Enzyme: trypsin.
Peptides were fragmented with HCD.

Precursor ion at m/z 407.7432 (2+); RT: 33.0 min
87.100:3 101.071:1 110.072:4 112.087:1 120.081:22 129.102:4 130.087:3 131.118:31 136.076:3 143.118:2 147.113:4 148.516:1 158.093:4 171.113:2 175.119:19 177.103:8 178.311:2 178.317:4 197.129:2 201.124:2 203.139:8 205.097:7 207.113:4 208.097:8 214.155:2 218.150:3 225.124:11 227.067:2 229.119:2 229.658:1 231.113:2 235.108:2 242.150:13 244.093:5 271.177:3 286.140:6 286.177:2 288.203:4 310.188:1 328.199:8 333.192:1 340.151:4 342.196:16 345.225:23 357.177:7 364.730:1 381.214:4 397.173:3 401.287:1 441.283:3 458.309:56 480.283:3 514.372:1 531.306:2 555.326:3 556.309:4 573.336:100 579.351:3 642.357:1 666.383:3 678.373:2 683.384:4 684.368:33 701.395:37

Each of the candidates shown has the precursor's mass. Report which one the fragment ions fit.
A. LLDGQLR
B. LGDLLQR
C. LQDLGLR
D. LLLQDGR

LQDLGLR, candidate C.

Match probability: 0.99
Explained peaks: 101.071 (imm. Q); 112.087 (imm. R-NH3); 143.118 (int(LG-CO)); 158.093 (y1-NH3); 171.113 (int(LG)); 175.119 (y1); 201.124 (int(DL-CO)); 214.155 (a2); 225.124 (b2-NH3); 229.119 (int(DL)); 229.658 (y4++); 242.150 (b2); 244.093 (int(QD)); 271.177 (y2-NH3); 286.140 (int(DLG)); 288.203 (y2); 328.199 (y3-NH3); 340.151 (b3-NH3); 342.196 (y6-H2O++); 345.225 (y3); 357.177 (b3); 441.283 (y4-NH3); 458.309 (y4); 555.326 (y5-H2O); 556.309 (y5-NH3); 573.336 (y5); 683.384 (y6-H2O); 684.368 (y6-NH3); 701.395 (y6)